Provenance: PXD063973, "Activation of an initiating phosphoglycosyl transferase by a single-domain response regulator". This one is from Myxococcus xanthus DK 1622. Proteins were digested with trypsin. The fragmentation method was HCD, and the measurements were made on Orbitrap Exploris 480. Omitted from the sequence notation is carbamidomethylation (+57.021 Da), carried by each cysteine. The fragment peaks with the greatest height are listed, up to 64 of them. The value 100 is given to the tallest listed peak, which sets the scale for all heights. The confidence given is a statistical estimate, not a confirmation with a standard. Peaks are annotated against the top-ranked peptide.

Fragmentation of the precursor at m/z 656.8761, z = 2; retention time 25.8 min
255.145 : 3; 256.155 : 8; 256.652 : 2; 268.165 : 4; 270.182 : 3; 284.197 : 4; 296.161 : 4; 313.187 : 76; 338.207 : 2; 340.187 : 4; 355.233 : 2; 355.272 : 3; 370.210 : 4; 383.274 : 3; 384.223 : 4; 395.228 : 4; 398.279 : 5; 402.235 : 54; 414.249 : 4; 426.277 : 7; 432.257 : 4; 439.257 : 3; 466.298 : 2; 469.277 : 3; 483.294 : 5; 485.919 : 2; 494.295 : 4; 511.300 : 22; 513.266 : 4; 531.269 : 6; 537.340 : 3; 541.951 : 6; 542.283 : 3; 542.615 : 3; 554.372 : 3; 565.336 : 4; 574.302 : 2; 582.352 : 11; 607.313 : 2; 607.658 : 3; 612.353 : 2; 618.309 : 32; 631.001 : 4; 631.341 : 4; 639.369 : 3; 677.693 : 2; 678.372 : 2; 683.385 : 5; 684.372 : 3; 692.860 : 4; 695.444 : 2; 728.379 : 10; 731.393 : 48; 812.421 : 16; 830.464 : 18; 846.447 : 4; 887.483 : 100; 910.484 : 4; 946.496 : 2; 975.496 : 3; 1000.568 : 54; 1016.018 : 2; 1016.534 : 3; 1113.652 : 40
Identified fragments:
402.235  y4
618.309  y6 +SE
731.393  y7 +I
830.464  y8 +V
887.483  y9 +G
1000.568  y10 +L
1113.652  y11 +L
313.187  b3 +AQL
483.294  b5 +LG
695.444  b7 +VI
384.223  y4-H2O
513.266  y5-H2O
612.353  y12-H2O++
296.161  b3-NH3
565.336  b6-NH3
270.182  internal LGV
284.197  internal LLG
355.233  internal QLL
Top candidate: AQLLGVISEPASK
Probability: 99%
Chemical formula: C58H101N15O19
Calculated mass: 1311.7398 Da
Mass error: -1.7 ppm
Share of listed intensity explained: 69%
Backbone bonds with an ion: 7 of 12
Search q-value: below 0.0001
Probable second peptide in the scan: RGQGPETTIVHHAAPAPVAASVGVEYTAPAAPR [z=5] - y4 414.249, y5 511.300, y7 683.385, y8 846.447, y9 975.496